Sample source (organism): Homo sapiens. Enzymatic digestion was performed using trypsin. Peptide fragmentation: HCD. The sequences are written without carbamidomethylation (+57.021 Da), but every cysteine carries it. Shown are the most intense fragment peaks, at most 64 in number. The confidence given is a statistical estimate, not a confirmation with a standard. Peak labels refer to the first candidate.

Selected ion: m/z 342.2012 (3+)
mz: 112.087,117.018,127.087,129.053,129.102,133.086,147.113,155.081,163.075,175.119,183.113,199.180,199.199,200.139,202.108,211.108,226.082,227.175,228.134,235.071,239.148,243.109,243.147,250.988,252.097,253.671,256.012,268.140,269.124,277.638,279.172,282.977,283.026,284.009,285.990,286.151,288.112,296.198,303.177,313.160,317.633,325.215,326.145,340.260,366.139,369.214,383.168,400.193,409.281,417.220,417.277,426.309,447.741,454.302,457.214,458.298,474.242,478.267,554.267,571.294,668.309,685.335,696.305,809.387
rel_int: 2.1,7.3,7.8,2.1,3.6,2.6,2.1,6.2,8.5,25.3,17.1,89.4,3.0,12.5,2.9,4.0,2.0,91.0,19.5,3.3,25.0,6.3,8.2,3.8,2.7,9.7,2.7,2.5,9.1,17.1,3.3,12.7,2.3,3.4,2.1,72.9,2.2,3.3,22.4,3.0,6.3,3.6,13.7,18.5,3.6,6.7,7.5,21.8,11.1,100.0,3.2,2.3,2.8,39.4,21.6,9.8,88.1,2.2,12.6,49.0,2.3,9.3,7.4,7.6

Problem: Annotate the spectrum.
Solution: y1 +R at 175.119, y2 +Q at 303.177, y3 +N at 417.220, y4 +G at 474.242, y5 +P at 571.294, y5++ at 286.151, y6 +N at 685.335, b2 +LL at 227.175, b3 +L at 340.260, b4 +N at 454.302, y3-NH3 at 400.193, y4-NH3 at 457.214, y5-NH3 at 554.267, y5-NH3++ at 277.638, y6-NH3 at 668.309, y8-NH3++ at 447.741, a2 at 199.180, a4 at 426.309, internal-PG-CO at 127.087, internal-PG at 155.081, internal-LN-CO at 200.139, internal-LN at 228.134, internal-NQ at 243.109, internal-NPG at 269.124, internal-NPGN at 383.168, immonium R-NH3 at 112.087

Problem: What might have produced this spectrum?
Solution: LLLNPGNQR (99%)

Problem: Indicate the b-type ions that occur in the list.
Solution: b2, b3 and b4.

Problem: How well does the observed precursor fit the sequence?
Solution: -0.7 ppm, based on a calculated m/z of 342.2015.